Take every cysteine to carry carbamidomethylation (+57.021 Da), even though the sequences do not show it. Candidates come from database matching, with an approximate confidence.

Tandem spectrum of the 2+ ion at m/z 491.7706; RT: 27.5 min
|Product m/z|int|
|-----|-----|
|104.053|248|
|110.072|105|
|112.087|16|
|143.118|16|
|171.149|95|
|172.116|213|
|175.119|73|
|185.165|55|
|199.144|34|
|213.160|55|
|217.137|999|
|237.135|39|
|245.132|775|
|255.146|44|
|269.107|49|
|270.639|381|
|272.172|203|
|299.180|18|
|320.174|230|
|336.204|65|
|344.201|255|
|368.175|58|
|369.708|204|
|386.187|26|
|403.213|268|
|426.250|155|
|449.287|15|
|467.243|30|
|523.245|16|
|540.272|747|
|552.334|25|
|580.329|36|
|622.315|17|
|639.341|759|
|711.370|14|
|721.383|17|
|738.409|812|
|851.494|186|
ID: MLVVHMPR 99%
Chemical formula: C43H75N13O9S2; Calculated mass: 981.5252 Da; Mass error: +1.5 ppm; Intensity explained: 97%; Backbone bonds with an ion: 7 of 7; Protein's organism: Homo sapiens
Identified fragments: Imm-M = 104.053, Imm-H = 110.072, Imm-R-NH3 = 112.087, int. VV-CO = 171.149, y1 = 175.119, int. LV-CO = 185.165, int. VV = 199.144, int. LV = 213.160, a2 = 217.137, int. VH = 237.135, b2 = 245.132, y2-NH3 = 255.146, int. HM = 269.107, y4++ = 270.639, y2 = 272.172, y5++ = 320.174, int. VVH = 336.204, b3 = 344.201, int. VHM = 368.175, y6++ = 369.708, y3-NH3 = 386.187, y3 = 403.213, y7++ = 426.250, int. LVVH = 449.287, int. VVHM = 467.243, y4-NH3 = 523.245, y4 = 540.272, a5 = 552.334, b5 = 580.329, y5-NH3 = 622.315, y5 = 639.341, b6 = 711.370, y6-NH3 = 721.383, y6 = 738.409, y7 = 851.494

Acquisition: Species sampled: Homo sapiens. The sample: material: blood plasma. These are HCD spectra.